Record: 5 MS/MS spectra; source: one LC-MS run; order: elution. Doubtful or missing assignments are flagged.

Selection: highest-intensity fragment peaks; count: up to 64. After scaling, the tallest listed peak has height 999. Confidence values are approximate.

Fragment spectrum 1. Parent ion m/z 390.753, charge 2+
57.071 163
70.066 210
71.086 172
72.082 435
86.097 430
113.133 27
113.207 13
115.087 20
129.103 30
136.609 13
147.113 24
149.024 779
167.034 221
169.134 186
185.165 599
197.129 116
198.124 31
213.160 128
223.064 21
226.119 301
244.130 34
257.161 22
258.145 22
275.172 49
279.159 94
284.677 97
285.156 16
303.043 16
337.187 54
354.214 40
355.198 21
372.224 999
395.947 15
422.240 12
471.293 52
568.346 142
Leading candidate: VLPVPQK - good
Fragment ions: 70.066 [immonium P] | 72.082 [immonium V] | 86.097 [immonium L/I] | 129.103 [y(1)-H2O] | 147.113 [y(1)] | 169.134 [internal-PV-CO] | 185.165 [a(2)] | 197.129 [internal-PV] | 198.124 [internal-PQ-CO] | 213.160 [b(2)] | 226.119 [internal-PQ] | 257.161 [y(2)-H2O] | 258.145 [y(2)-NH3] | 275.172 [y(2)] | 284.677 [y(5)^2] | 354.214 [y(3)-H2O] | 355.198 [y(3)-NH3] | 372.224 [y(3)] | 422.240 [internal-PVPQ] | 471.293 [y(4)] | 568.346 [y(5)]

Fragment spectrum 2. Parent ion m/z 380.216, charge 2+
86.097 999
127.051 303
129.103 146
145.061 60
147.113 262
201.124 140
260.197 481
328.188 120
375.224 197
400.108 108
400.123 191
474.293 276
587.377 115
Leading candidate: GDIVDIK - good
Fragment ions: 86.097 [immonium L/I] | 129.103 [y(1)-H2O] | 145.061 [a(2)] | 147.113 [y(1)] | 260.197 [y(2)] | 328.188 [internal-DIV] | 375.224 [y(3)] | 474.293 [y(4)] | 587.377 [y(5)]

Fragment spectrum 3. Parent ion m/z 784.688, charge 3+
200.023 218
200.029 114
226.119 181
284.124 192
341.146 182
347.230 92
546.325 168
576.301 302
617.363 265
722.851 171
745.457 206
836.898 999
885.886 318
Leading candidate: VAGPADAPMDS[Phospho]GAEEEKAGAATVK - good
Fragment ions: 226.119 [internal-AGP] | 284.124 [internal-PAD] | 341.146 [internal-GPAD] | 347.230 [y(3)] | 546.325 [y(6)] | 617.363 [y(7)] | 722.851 [y(15)-H3PO4^2] | 745.457 [y(8)] | 836.898 [y(17)-H3PO4^2] | 885.886 [y(17)^2]

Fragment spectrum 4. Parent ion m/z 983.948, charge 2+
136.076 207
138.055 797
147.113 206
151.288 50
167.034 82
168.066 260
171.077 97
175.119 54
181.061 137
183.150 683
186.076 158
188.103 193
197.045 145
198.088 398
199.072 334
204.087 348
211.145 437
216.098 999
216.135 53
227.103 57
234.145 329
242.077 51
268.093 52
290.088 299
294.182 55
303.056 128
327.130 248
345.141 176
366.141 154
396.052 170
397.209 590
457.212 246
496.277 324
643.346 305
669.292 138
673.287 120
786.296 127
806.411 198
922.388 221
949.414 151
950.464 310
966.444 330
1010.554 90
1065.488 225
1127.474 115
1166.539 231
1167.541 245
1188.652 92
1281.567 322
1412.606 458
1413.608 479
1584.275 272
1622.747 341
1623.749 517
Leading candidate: none found

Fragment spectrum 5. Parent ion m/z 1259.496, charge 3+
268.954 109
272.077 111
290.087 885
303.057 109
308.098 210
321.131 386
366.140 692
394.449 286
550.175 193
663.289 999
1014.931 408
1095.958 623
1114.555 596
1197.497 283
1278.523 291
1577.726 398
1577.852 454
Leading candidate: none found

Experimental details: The analysed material came from Homo sapiens. The sample: strain: U2OS; material: cells; genotype: stable HA-RelA expression; treatment: etoposide; dose: 50 µM; time: 120 min; medium: DMEM with 10% FBS; extract: anti-HA RelA immunoprecipitation, TiO2 phosphopeptide enrichment. The protein sample was treated with trypsin for digestion. Acquisition: HCD on Q Exactive HF.